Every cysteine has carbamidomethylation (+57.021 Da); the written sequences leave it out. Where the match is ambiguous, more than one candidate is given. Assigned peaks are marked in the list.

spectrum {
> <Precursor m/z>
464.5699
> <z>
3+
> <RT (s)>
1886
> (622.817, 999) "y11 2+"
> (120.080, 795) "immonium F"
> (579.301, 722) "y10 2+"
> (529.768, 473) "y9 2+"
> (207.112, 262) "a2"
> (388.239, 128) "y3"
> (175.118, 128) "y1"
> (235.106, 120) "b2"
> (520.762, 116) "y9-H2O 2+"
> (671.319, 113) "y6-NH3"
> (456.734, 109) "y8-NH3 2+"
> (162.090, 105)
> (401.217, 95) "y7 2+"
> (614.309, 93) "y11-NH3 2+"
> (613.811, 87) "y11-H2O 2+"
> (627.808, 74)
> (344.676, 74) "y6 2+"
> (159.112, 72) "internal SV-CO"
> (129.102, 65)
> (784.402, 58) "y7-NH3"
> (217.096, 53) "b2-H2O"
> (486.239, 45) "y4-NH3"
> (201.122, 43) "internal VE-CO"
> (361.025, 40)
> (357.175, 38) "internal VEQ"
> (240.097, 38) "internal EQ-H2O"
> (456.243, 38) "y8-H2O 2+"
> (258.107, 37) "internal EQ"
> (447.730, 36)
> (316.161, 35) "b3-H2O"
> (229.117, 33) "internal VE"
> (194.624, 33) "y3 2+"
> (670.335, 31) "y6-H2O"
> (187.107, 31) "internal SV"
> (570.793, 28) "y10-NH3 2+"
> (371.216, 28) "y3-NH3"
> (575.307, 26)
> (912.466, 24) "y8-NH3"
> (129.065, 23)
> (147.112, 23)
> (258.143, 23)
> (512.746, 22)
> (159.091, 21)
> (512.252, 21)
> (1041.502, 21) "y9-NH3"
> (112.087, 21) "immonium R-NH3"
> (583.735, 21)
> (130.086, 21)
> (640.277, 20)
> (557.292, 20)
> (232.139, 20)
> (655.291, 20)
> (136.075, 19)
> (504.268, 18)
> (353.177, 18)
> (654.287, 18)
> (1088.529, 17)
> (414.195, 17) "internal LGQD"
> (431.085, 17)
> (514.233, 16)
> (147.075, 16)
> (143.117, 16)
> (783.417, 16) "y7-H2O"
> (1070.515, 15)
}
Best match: FSVEQLGQDGRR (99%)
PTMs: none; Chemical formula: C58H94N20O20; Calculated monoisotopic mass: 1390.6953 Da; Error: -5.3 ppm; Cleavages seen: 7 of 11; From protein: Interleukin-12 receptor subunit beta-1 (IL12RB1, P42701); Protein positions: 243-254; Species: Homo sapiens; Observed mass: 1390.688 Da; Order not fixed by the main ion series: E4-Q5, G7-D9, G10-R11

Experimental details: The sample originates from Homo sapiens. Proteolytic enzyme: trypsin. Fragmented by HCD.